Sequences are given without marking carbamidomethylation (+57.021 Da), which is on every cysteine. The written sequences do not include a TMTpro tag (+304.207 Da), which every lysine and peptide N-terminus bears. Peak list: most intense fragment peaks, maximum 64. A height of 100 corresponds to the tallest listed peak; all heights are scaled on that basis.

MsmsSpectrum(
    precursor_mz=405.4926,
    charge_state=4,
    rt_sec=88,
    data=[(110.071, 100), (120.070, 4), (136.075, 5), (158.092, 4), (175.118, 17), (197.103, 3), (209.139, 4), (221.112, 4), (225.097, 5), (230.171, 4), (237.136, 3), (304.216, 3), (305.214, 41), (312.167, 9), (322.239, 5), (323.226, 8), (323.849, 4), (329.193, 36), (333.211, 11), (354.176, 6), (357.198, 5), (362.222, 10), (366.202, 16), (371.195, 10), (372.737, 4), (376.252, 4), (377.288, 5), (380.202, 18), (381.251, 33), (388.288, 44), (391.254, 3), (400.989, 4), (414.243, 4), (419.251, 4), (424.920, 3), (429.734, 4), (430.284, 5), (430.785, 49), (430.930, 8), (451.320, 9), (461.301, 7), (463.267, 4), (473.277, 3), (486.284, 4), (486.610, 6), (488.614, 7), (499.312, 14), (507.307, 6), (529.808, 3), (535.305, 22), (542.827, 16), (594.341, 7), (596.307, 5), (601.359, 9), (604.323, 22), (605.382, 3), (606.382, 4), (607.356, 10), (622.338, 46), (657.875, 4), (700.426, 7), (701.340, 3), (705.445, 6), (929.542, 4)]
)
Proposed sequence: TESHVKPGR
Posterior probability: 99%
Calculated monoisotopic mass: 1617.9448 Da; Precursor mass error: -2.2 ppm; Share of listed intensity explained: 70%; Backbone bonds with an ion: 7 of 8; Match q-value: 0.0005; Protein match: Synaptosomal-associated protein 47 (SNAP47, Q5SQN1); Position in protein: 266-274
Fragment ions: 110.071 is immonium H; 430.785 is y5^2; 622.338 is b3; 305.214 is intact tag; 329.193 is y3; 381.251 is y4^2; 535.305 is b2; 604.323 is b3-H2O; 380.202 is b4^2; 175.118 is y1; 542.827 is y7^2; 499.312 is y6^2; 333.211 is y6^3; 362.222 is y7^3; 371.195 is b4-H2O^2; 607.356 is y8^2; 312.167 is y3-NH3; 430.930 is b6^3; 594.341 is a3; 507.307 is a2; 225.097 is internal SH; 209.139 is internal HV-CO; 400.989 is precursor-H2O^4; 158.092 is y1-NH3; 372.737 is y4-NH3^2; 429.734 is b5^2; 197.103 is internal SH-CO; 237.136 is internal HV

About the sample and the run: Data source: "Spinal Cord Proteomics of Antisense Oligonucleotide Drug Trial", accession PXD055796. The sample derives from Homo sapiens. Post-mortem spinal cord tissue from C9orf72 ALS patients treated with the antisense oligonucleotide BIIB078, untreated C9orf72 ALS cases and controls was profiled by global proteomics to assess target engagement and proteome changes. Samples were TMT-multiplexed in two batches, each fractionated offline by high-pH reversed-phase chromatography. Conditions of this sample: run type: fraction series; material: spinal cord tissue; extract: high-pH reversed-phase peptide fraction; fraction: 86. Proteins were subjected to digestion with trypsin. Mass spectrometer Orbitrap Astral, fragmentation HCD.